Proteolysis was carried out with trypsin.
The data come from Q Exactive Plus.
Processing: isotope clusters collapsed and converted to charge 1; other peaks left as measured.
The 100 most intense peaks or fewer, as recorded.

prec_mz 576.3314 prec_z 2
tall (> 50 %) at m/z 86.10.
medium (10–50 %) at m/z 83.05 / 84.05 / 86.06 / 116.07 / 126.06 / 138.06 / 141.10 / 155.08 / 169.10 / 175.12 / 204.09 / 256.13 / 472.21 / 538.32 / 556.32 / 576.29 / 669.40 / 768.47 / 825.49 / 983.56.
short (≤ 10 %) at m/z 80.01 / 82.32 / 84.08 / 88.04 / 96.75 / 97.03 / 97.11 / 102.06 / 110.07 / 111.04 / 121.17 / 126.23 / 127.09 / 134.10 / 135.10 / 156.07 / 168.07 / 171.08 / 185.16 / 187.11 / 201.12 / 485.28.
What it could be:
1) APGTGVIAGGPVR, probability 99%
Monoisotopic mass: 1150.6459 Da; Bond coverage: 7 of 12; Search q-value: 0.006; Observed mass: 1150.648 Da; Cleavage: one end was not made by the enzyme
Explained peaks: 86.10 -> immonium L/I | 141.10 -> a2 | 669.40 -> y7 | 175.12 -> y1 | 556.32 -> y6 | 169.10 -> b2 | 155.08 -> internal PG | 825.49 -> y9 | 768.47 -> y8 | 983.56 -> y11 | 256.13 -> internal PGT | 485.28 -> y5 | 127.09 -> internal PG-CO